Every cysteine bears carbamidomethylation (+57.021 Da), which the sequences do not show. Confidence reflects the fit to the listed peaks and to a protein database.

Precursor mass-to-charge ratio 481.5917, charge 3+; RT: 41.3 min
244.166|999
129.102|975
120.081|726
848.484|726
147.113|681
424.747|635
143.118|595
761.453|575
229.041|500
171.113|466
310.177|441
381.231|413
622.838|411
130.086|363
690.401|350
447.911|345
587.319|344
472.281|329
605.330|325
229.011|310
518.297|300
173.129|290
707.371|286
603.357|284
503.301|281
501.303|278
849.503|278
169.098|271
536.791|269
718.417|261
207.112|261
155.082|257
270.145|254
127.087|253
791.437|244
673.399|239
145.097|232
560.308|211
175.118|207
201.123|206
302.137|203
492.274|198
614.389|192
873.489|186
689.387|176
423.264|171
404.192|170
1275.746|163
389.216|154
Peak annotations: 147.113 = y1 +K; 310.177 = y2 +Y; 423.264 = y3 +I; 673.399 = y5 +HI; 536.791 = y9 2+; 587.319 = y10 2+ +T; 622.838 = y11 2+ +A; 447.911 = y12 3+ +P; 270.145 = b3 +TPA; 129.102 = y1-H2O; 130.086 = y1-NH3; 492.274 = y8-H2O 2+; 171.113 = a2; 302.137 = TAE internal
Sequences that fit:
  TPATAEAQHIIYK (99%)
Calculated monoisotopic mass: 1441.7565 Da
Precursor error: -2.3 ppm
Explained intensity: 31%
Protein match: Ethanolamine-phosphate phospho-lyase (ETNPPL, Q8TBG4)
Species: Homo sapiens
Apparently also in the isolation window: LSFLKEPK (2+, m/z 481.29): 201.123 = b2; 244.166 = y2; 501.303 = y4; 614.389 = y5; 718.417 = b6; 761.453 = y6; 848.484 = y7

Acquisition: Material from Homo sapiens was analysed. Recorded for this sample: material: frontal cortex; clinical group: Alzheimer's disease. Proteolytic enzyme: trypsin. Mass spectrometer: Orbitrap Eclipse. Fragmentation method: HCD.